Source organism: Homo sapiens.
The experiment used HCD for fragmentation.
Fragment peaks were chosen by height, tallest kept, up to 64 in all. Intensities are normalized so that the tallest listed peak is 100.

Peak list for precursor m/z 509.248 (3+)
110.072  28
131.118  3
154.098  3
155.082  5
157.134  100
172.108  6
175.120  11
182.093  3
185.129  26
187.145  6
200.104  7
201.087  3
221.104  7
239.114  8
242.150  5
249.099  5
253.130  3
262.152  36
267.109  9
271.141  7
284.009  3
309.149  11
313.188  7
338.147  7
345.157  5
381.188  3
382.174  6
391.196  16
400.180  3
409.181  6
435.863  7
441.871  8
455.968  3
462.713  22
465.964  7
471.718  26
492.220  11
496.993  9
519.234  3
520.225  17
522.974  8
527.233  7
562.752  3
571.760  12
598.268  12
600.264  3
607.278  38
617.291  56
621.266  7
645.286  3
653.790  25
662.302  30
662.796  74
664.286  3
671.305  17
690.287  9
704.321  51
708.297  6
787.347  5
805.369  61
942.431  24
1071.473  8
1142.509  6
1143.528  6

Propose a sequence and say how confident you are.
ALQAAEHTSPEESR
Chance of being right: 0.99

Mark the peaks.
110.072 is immonium H; 157.134 is a2; 172.108 is internal-QA-28; 175.120 is y1; 185.129 is b2; 200.104 is internal-QA; 201.087 is internal-AE; 221.104 is internal-HT-18; 239.114 is internal-HT; 242.150 is internal-LQ; 249.099 is internal-EH-18; 262.152 is y2; 267.109 is internal-EH; 271.141 is internal-QAA; 309.149 is y5^2+; 313.188 is b3; 338.147 is internal-AEH; 391.196 is y3; 409.181 is internal-AAEH; 462.713 is y8-18^2+; 471.718 is y8^2+; 527.233 is y9-18^2+; 562.752 is y10-18^2+; 571.760 is y10^2+; 598.268 is y11-18^2+; 600.264 is y5-17; 607.278 is y11^2+; 617.291 is y5; 662.302 is y12-18^2+; 662.796 is y12-17^2+; 671.305 is y12^2+; 704.321 is y6; 805.369 is y7; 942.431 is y8; 1071.473 is y9; 1142.509 is y10

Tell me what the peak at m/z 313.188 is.
The signal at m/z 313.188 is annotated b3: the first 3 residues (ALQ), charge 1+.

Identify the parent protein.
BEN domain-containing protein 7 (BEND7, Q8N7W2), residues 252 to 265.